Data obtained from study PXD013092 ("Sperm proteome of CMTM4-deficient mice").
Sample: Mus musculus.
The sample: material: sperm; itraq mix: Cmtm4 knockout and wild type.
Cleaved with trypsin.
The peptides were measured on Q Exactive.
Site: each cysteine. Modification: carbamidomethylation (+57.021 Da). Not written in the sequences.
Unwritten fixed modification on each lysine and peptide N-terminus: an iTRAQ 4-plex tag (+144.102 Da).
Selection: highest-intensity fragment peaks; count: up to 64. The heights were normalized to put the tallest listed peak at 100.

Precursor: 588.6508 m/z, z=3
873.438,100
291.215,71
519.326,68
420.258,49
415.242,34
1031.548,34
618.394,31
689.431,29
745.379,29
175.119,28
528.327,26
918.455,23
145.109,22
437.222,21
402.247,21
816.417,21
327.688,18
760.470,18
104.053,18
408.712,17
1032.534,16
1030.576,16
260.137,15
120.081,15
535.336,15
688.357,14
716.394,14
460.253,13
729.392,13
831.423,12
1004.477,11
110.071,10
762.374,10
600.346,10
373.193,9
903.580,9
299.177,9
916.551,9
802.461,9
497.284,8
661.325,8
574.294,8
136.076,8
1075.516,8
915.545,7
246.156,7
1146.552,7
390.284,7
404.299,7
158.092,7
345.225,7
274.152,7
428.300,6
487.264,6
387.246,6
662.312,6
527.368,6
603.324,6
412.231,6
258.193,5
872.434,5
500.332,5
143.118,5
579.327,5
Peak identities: y1 at 291.215 | y2 at 420.258 | y3 at 519.326 | y4 at 618.394 | y5 at 689.431 | y6 at 760.470 | b3 at 415.242 | b4 at 528.327 | b5 at 688.357 | b6 at 745.379 | b7 at 816.417 | b8 at 873.438 | b9 at 1004.477 | b10 at 1075.516 | b11 at 1146.552 | y2-H2O at 402.247 | a3 at 387.246 | a4 at 500.332 | int MAAV at 373.193 | imm M at 104.053 | cleaved tag at 145.109
First choice: AAQLCGAGMAAVVEK
How sure: confident
Chemical formula: C69[13C]6H130N20[15N]2O22S2
Calculated mass: 1762.9313 Da
Intensity explained: 56%
Backbone bonds with an ion: 12 of 14
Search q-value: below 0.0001
Taxon: Mus musculus
Residues whose order the peaks leave open: A1-Q3